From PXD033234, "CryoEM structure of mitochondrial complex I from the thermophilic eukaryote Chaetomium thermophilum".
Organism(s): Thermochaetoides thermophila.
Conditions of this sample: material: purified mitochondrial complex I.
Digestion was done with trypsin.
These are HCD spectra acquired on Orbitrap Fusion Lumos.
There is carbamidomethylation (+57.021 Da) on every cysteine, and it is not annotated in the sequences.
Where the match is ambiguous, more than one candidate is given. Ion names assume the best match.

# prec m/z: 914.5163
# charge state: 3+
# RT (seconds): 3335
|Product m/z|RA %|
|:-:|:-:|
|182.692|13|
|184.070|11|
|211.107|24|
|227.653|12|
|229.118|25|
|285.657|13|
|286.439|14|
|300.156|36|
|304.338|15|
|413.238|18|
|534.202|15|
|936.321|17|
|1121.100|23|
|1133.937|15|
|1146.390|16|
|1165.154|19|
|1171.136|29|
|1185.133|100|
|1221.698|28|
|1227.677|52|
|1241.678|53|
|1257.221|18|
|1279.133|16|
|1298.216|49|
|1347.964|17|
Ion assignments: {"1165.15": "y20^2", "1221.70": "y21^2 +I", "1257.22": "y22^2 +A", "229.12": "b2 +[Acetyl]-SV", "300.16": "b3 +A", "413.24": "b4 +I", "1121.10": "b20^2", "1185.13": "b21^2 +Q", "1241.68": "b22^2 +I", "1298.22": "b23^2 +L", "211.11": "b2-18"}
Potential peptides:
* [Acetyl]-SVAINPLELAFRRPFTSEVAQILK - probable
PTMs: acetylation on the N-terminus
Elemental formula: C126H205N33O35
Theoretical neutral mass: 2740.5276 Da
Share of listed intensity explained: 61%
Protein: Putative VAMP-associated protein (CTHT_0063680, G0SEG6)
Protein's organism: Chaetomium thermophilum
Residues the ladder does not order: S1-V2, N5-A20